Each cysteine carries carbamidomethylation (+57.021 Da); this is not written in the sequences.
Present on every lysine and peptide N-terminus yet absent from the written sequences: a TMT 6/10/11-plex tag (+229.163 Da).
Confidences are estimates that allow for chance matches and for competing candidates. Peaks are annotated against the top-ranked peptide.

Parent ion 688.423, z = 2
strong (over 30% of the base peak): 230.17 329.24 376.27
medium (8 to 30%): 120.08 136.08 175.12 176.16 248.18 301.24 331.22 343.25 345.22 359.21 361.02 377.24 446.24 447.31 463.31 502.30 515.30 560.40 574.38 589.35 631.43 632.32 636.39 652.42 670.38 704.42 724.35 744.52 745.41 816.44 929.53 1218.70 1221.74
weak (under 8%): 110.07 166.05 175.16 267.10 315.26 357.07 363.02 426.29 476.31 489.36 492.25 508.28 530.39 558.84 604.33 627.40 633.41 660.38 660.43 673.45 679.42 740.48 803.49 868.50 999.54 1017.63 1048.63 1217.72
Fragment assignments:
230.17  cleaved tag
331.22  a1+
359.21  b1+
376.27  y1+
446.24  b2+
447.31  y2+
560.40  y3+
604.33  a3+
631.43  y4+
632.32  b3+
679.42  prec-H2O++
744.52  y5+
745.41  b4+
816.44  b5+
929.53  b6+
1017.63  y7+
Match: ESWLALAK
Estimated confidence: very strong
PTMs: only the fixed ones
Cleavages seen: 7 of 7
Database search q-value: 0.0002
Residues the ladder does not order: none
Probable co-eluting peptide: FMTDYLK/2 at m/z 688.39, with y2+ 489.36, b2+ 508.28, y3+ 652.42, b4+ 724.35, y5+ 868.50, y6+ 999.54

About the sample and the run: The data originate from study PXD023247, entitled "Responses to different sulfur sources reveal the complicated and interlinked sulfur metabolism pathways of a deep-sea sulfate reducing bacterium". The analysed material came from Oceanidesulfovibrio marinus. Recorded for this sample: run type: fraction series; strain: CS1; material: cells. Enzyme: trypsin. Run on Q Exactive Plus, fragmented with HCD.